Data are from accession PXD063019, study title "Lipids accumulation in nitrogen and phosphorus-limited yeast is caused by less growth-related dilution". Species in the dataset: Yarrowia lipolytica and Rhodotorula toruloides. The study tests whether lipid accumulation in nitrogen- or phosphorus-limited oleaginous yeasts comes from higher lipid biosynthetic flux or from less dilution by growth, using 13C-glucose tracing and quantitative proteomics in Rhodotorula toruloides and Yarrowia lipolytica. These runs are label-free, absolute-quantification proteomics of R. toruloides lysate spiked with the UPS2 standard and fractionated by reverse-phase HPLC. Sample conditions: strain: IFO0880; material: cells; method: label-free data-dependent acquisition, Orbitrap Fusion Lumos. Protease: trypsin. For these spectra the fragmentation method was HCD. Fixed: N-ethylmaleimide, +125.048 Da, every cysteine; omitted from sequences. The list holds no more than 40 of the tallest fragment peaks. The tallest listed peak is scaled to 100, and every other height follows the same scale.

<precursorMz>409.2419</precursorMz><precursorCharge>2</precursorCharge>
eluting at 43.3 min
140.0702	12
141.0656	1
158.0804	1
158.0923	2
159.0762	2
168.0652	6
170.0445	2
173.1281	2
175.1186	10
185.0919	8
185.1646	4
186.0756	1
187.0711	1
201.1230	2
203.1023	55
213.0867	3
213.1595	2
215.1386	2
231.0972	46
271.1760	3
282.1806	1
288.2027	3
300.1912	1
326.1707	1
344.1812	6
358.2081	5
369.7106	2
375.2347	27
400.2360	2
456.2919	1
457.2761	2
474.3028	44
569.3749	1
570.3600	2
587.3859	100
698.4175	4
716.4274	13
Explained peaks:
158.09  y(1)-NH3
173.13  internal SL-CO
175.12  y(1)
185.16  internal LV-CO
201.12  internal SL
203.10  a(2)
213.09  b(2)-H2O
213.16  internal LV
231.10  b(2)
271.18  y(2)-NH3
282.18  internal LVS-H2O
288.20  y(2)
300.19  internal LVS
326.17  b(3)-H2O
344.18  b(3)
358.21  y(3)-NH3
375.23  y(3)
400.24  precursor-H2O 2+
456.29  y(4)-H2O
457.28  y(4)-NH3
474.30  y(4)
569.37  y(5)-H2O
570.36  y(5)-NH3
587.39  y(5)
698.42  y(6)-H2O
716.43  y(6)
Sequences that fit:
- TELVSLR (confidence 99%)
PTMs: none; Elemental formula: C35H64N10O12; Explained intensity: 90%; Backbone bonds with an ion: 6 of 6; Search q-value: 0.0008; Residues whose order the peaks leave open: none